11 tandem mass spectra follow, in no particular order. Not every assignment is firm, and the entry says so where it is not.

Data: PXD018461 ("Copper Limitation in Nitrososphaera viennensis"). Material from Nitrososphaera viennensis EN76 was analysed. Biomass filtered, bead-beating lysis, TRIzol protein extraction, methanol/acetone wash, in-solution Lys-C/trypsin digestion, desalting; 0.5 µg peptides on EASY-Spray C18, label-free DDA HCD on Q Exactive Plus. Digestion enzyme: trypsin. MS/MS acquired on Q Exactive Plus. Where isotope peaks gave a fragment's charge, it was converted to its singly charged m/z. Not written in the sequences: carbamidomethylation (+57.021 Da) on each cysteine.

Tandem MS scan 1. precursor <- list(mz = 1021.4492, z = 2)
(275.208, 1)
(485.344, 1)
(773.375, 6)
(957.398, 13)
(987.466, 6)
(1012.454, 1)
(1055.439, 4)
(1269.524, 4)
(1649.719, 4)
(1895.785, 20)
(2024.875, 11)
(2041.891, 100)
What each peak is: 1055.439 y8; 1269.524 y10; 773.375 b6; 987.466 b8; 1649.719 b13; 1895.785 b15; 1012.454 p-H2O++; 2041.891 p
Rank 1: RAWFPDVDEMMRDMDK
Match probability: 0.90
Elemental formula: C87H132N24O27S3 | Mass error: -0.9 ppm | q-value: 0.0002

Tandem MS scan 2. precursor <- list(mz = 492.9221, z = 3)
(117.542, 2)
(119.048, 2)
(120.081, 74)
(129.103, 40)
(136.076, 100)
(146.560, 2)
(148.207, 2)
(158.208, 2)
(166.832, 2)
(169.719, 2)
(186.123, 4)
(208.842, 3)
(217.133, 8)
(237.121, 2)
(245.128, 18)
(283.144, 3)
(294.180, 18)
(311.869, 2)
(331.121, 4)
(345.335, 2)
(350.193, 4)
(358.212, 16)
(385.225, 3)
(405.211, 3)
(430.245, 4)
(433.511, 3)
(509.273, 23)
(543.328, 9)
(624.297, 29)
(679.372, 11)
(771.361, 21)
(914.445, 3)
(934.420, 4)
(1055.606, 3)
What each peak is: 294.180 y2; 509.273 y4; 624.297 y5; 771.361 y6; 934.420 y7; 186.123 b2; 430.245 b4; 543.328 b5; 129.103 y1-H2O; 405.211 y3-NH3; 217.133 int PF-CO; 245.128 int PF; 331.121 int DSQ; 358.212 int PFL; 120.081 imm. F; 136.076 imm. Y
Rank 1: GKPFLYFDSQFK
Match probability: 0.99
Elemental formula: C73H101N15O18 | Mass error: -0.3 ppm | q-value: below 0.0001

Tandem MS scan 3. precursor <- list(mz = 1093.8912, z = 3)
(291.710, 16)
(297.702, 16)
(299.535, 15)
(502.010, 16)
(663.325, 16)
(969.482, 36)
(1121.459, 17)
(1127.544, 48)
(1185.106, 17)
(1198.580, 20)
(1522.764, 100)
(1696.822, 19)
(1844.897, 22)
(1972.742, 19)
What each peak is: 969.482 y8; 1127.544 y10; 1198.580 y11; 1522.764 y14; 1696.822 y16
Rank 1: KIPVNYTAMPHAIFSSPQVASAGHTEQELR
Match probability: 0.60

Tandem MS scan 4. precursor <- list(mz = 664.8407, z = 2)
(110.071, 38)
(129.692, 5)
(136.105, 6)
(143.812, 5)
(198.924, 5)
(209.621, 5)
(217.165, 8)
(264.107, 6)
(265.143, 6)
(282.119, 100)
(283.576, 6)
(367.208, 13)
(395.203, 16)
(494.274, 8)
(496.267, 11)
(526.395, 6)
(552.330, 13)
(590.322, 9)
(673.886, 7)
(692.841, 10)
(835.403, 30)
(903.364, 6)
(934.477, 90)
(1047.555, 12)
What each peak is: 590.322 y6; 835.403 y8; 934.477 y9; 1047.555 y10; 282.119 b3; 395.203 b4; 494.274 b5; 264.107 b3-H2O; 367.208 a4; 110.071 imm. H
Rank 1: SGHIVNMSSIAGR
Match probability: 0.90
Elemental formula: C54H93N19O18S | Mass error: +0.1 ppm | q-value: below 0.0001

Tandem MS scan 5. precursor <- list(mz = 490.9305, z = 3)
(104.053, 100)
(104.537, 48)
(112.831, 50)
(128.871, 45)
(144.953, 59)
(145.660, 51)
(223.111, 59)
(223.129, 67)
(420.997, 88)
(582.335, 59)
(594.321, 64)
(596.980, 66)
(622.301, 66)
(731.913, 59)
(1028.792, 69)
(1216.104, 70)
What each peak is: 622.301 y6; 594.321 b5; 104.053 imm. M
Rank 1: FLSFVAALMSTGAR
Match probability: 0.60

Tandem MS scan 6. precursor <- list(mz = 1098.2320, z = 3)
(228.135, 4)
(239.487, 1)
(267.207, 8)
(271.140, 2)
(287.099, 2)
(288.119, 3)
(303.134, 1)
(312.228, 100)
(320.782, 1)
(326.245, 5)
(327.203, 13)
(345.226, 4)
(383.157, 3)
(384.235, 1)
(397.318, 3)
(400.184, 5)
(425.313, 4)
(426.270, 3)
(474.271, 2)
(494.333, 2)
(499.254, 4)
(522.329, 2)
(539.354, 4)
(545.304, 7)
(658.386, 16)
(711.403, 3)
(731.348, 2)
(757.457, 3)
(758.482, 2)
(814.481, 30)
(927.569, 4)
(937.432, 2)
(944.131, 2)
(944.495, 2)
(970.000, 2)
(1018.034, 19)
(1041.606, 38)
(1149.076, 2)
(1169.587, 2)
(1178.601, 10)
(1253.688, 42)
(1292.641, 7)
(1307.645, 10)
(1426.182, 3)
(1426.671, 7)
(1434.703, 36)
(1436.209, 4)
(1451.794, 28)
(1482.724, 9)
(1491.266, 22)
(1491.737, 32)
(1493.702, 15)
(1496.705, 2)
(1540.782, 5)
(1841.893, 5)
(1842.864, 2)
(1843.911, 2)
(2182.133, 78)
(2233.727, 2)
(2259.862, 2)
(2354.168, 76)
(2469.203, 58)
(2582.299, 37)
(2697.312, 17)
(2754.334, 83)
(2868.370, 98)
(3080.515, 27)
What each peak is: 345.226 y3; 474.271 y4; 545.304 y5; 658.386 y6; 757.457 y7; 814.481 y8; 927.569 y9; 1041.606 y10; 1253.688 y12; 1451.794 y14; 1018.034 y20++; 2182.133 y21; 1149.076 y22++; 2354.168 y23; 2469.203 y24; 2582.299 y25; 2697.312 y26; 2754.334 y27; 2868.370 y28; 1434.703 y28++; 3080.515 y30; 1540.782 y30++; 312.228 b3; 425.313 b4; 539.354 b5; 711.403 b7; 1841.893 b18; 1426.182 y28-NH3++; 1482.724 y29-NH3++; 522.329 b5-NH3; 397.318 a4; 228.135 int IN; 287.099 int NGD; 326.245 int LVI; 327.203 int VIN; 400.184 int INGD
Rank 1: VLVINGDIDGDFPGRGSEPTPDNLGVLAEAVR
Match probability: 0.99
Elemental formula: C143H230N40O49 | Mass error: +0.2 ppm | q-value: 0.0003

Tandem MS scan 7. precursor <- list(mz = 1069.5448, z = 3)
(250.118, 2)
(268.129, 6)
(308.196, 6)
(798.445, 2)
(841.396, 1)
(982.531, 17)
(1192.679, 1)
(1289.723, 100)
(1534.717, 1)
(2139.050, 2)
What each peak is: 798.445 y8; 982.531 y10; 1192.679 y12; 1289.723 y13; 268.129 b3-NH3; 841.396 b9-H2O; 308.196 int PPI
Rank 1: GLNDTSGTIETGTTNAPSTVPPIPSPLNAANAK
Match probability: 0.60

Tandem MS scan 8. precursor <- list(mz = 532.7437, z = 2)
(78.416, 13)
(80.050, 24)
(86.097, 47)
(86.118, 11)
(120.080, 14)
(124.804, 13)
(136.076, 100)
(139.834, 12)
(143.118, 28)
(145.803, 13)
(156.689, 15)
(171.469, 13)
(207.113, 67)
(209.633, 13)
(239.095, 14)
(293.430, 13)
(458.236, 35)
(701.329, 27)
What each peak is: 458.236 y4; 701.329 y6; 207.113 a2; 136.076 imm. Y
Rank 1: YAEGWPGER
Match probability: 0.90
Elemental formula: C48H65N13O15 | Mass error: +0.5 ppm | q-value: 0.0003

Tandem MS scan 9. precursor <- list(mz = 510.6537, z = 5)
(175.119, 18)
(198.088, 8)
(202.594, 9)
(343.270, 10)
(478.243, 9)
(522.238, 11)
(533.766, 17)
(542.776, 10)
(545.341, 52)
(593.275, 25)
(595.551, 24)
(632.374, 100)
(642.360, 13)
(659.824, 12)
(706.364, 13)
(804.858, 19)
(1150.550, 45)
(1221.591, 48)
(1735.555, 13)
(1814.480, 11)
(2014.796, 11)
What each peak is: 175.119 y1; 545.341 y5; 632.374 y6; 542.776 y10++; 1221.591 b10; 659.824 b11++; 533.766 y10-H2O++
Rank 1: ATYRIEDRTDPFEADHSSALVR
Match probability: 0.90
Elemental formula: C109H169N33O38 | Mass error: +0.6 ppm | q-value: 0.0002

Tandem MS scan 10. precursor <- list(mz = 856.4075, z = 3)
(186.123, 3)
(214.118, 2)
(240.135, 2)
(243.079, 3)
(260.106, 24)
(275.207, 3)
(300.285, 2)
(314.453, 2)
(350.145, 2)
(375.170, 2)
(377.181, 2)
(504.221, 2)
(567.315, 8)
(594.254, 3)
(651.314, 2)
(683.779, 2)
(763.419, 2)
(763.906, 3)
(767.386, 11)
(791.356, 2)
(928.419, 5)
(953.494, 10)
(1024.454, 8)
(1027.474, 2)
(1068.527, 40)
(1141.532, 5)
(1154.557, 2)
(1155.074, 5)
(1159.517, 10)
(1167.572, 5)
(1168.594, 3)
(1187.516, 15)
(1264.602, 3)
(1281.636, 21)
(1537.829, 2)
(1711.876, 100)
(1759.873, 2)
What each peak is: 275.207 y2; 567.315 y4; 767.386 y6; 953.494 y8; 1068.527 y9; 1167.572 y10; 1281.636 y11; 1154.557 y20++; 260.106 b2; 1024.454 b9; 1187.516 b10; 594.254 b10++; 1264.602 y11-NH3; 243.079 b2-NH3; 791.356 b7-H2O; 504.221 b9-NH3++; 1159.517 a10; 186.123 int VN-CO; 214.118 int VN; 350.145 int PDH; 377.181 int NYV
Rank 1: MQPDHSITNYVNVDSVAEYEKK
Match probability: 0.90
Elemental formula: C111H171N29O39S | Mass error: -0.1 ppm | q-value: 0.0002

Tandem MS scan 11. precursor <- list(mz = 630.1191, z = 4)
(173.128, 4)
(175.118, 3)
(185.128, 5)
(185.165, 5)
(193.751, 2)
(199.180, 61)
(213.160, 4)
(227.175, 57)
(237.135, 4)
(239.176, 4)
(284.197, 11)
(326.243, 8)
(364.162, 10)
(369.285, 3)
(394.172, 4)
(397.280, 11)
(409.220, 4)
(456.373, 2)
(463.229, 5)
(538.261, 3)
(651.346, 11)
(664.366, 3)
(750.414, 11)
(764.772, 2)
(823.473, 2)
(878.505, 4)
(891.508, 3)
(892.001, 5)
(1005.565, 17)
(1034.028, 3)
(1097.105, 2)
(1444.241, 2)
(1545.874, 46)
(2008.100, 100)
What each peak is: 175.118 y1; 409.220 y3; 538.261 y4; 651.346 y5; 750.414 y6; 878.505 y7; 1545.874 y13; 891.508 y15++; 2008.100 y17; 227.175 b2; 326.243 b3; 397.280 b4; 199.180 a2; 369.285 a4; 185.128 int AI; 185.165 int LV-CO; 213.160 int LV; 237.135 int HV; 284.197 int LVA; 364.162 int PEH; 463.229 int PEHV
Rank 1: LLVAIPEHVPVRDSIKVLEYAR
Match probability: 0.99
Elemental formula: C116H193N31O31 | Mass error: -0.2 ppm | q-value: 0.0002